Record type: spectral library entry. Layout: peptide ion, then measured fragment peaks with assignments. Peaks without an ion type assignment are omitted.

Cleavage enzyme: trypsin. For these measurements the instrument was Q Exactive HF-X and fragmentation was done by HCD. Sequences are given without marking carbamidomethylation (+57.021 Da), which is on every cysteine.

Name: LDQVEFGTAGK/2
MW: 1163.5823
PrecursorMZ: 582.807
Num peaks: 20
101.073 12 imm. Q
102.057 41 imm. E
120.083 22 imm. F
129.104 32 y1-H2O
130.088 5 y1-NH3
147.115 11 y1
187.111 4 y2-NH3
201.126 100 a2
204.137 5 y2
211.111 35 b2-H2O
229.122 25 b2
275.175 4 y3
340.155 26 b3-NH3
357.182 9 b3
433.247 7 y5
459.746 8 y9-H2O++
691.350 4 y7-H2O
709.356 17 y7
808.431 9 y8
1051.517 6 y10
Match confidence: secure, 99%

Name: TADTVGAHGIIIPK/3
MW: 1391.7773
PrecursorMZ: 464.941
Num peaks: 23
110.073 11 imm. H
129.104 38 y1-H2O
130.088 8 y1-NH3
145.099 100 a2
147.115 20 y1
155.084 10 b2-H2O
173.095 69 b2
226.158 16 y2-H2O
244.169 95 y2
270.113 5 b3-H2O
284.201 4 int(GII)
288.123 8 b3
357.255 6 y3
389.260 6 y7++
421.262 4 int(HGII)
453.289 11 y9++
502.825 7 y10++
610.861 13 y12++
640.449 5 y6
646.380 4 y13++
646.880 4 y13++ isotope
777.512 4 y7
905.575 9 y9
Match confidence: secure, 99%

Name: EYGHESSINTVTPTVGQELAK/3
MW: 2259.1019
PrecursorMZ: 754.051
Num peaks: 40
129.104 16 y1-H2O
130.088 7 y1-NH3
136.078 6 imm. Y
147.115 21 y1
171.115 7 int(TP-CO)
198.090 11 int(NT-H2O)
199.111 10 int(TP)
201.126 52 y2-NH3
216.101 6 int(NT)
218.153 6 y2
228.138 7 int(IN)
265.123 5 a2
302.177 5 int(TVT)
471.773 48 y9++
487.203 5 b4
509.224 6 b9++
522.299 18 y10++
550.743 35 b10-H2O++
559.746 16 b10++
600.279 5 b11-H2O++
616.237 6 b5
645.366 29 y6
650.806 8 b12-H2O++
651.301 8 b12-NH3++
659.810 12 b12++
744.433 25 y7
772.300 8 b7-H2O
790.310 6 b7
845.488 16 y8
885.381 12 b8-H2O
903.394 15 b8
942.539 100 y9
1017.439 13 b9
1043.588 52 y10
1100.475 18 b10-H2O
1118.507 11 b10
1142.657 6 y11
1199.548 7 b11-H2O
1217.566 6 b11
1318.606 6 b12
Match confidence: secure, 99%